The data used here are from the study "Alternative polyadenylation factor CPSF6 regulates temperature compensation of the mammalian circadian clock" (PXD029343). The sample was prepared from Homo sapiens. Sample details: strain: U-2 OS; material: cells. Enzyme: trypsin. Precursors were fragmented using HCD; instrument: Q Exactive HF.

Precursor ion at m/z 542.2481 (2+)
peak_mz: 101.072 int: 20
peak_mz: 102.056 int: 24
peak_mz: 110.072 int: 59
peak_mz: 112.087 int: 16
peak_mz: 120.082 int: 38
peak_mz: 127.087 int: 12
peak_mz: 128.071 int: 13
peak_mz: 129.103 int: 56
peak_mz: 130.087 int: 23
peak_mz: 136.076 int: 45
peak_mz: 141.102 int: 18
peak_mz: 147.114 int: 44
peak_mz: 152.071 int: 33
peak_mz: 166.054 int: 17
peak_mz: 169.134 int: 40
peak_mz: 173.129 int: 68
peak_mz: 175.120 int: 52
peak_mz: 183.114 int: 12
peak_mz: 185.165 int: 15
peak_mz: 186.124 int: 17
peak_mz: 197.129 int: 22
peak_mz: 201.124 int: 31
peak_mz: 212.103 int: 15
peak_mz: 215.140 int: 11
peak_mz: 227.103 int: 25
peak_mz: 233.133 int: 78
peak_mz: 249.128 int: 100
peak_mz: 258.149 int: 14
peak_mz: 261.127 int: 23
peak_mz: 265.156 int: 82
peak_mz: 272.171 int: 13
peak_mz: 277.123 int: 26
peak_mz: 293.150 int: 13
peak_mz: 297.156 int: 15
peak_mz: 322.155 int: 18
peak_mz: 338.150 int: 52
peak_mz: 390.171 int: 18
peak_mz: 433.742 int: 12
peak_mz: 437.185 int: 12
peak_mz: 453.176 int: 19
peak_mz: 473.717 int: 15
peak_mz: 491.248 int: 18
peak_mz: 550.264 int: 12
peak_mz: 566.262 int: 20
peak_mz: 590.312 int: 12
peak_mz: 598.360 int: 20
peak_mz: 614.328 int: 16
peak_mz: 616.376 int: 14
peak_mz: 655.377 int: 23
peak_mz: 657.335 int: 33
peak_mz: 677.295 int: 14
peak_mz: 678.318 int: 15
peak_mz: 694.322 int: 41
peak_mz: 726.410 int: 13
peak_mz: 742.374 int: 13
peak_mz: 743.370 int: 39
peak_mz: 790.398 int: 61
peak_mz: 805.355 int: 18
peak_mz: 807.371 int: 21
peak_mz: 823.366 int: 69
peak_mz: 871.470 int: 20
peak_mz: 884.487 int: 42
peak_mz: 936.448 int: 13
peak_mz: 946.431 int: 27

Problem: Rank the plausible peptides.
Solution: M[+15.9949]LEQLDM[+31.9898]R, 90%

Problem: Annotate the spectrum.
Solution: 175.120 = y1+, 338.150 = y2+, 453.176 = y3+, 566.262 = y4+, 694.322 = y5+, 823.366 = y6+, 936.448 = y7+, 261.127 = b2+, 390.171 = b3+, 677.295 = y5-NH3+, 805.355 = y6-H2O+, 197.129 = b2-CH4SO+, 233.133 = a2+, 101.072 = Q immonium, 102.056 = E immonium, 112.087 = R-NH3 immonium

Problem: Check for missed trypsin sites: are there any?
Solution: Zero missed sites.

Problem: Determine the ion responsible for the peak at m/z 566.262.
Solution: That's y4+ at m/z 566.262, in other words the last 4 residues (LDMR), charge 1+.